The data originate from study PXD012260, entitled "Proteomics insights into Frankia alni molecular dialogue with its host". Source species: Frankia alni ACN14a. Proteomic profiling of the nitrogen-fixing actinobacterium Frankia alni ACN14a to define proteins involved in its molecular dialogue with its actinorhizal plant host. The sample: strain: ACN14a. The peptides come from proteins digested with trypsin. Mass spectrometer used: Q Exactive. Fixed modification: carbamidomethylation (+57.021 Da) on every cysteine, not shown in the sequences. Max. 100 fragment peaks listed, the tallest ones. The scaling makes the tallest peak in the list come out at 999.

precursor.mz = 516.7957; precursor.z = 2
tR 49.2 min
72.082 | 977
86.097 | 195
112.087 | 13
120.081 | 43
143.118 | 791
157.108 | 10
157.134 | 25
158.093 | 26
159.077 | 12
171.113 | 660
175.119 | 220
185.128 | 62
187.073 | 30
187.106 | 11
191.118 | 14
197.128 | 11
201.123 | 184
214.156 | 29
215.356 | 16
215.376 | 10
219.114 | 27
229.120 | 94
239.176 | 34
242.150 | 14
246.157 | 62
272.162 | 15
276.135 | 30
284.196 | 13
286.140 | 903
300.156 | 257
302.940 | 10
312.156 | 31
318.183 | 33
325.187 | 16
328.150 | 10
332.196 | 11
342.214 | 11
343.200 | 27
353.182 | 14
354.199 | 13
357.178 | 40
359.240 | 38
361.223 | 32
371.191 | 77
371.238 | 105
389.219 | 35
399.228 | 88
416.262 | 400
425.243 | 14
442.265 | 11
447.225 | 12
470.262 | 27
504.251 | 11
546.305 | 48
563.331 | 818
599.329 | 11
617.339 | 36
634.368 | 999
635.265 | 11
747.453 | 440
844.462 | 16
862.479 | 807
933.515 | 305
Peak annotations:
y1 +R: 175.12
y2 +A: 246.16
y3 +L: 359.24
y4 +G: 416.26
y5 +F: 563.33
y6 +A: 634.37
y7 +L: 747.45
y8 +D: 862.48
y9 +A: 933.52
b2 +VA: 171.11
b3 +D: 286.14
b4 +L: 399.23
b5 +A: 470.26
y1-H2O: 157.11
y1-NH3: 158.09
y3-NH3: 342.21
y5-NH3: 546.31
y8-H2O: 844.46
a2: 143.12
a5: 442.27
LA-CO internal: 157.13
AD-CO internal: 159.08
LA internal: 185.13
AD internal: 187.07
AF-CO internal: 191.12
DL-CO internal: 201.12
AF internal: 219.11
DL internal: 229.12
GLA internal: 242.15
AFG internal: 276.14
ADL internal: 300.16
FGL internal: 318.18
LAF internal: 332.20
ADLA internal: 371.19
LAFG internal: 389.22
DLAF internal: 447.23
Imm-V: 72.08
Imm-L/I: 86.10
Imm-R-NH3: 112.09
Imm-F: 120.08
Possible identities:
1. VADLAFGLAR [99%]
Elemental formula: C47H77N13O13; Backbone bonds with an ion: 9 of 9; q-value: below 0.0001; Source protein: Adenylosuccinate lyase (purB, Q0RB98); Precursor neutral mass: 1031.577 Da; Residues whose order the peaks leave open: none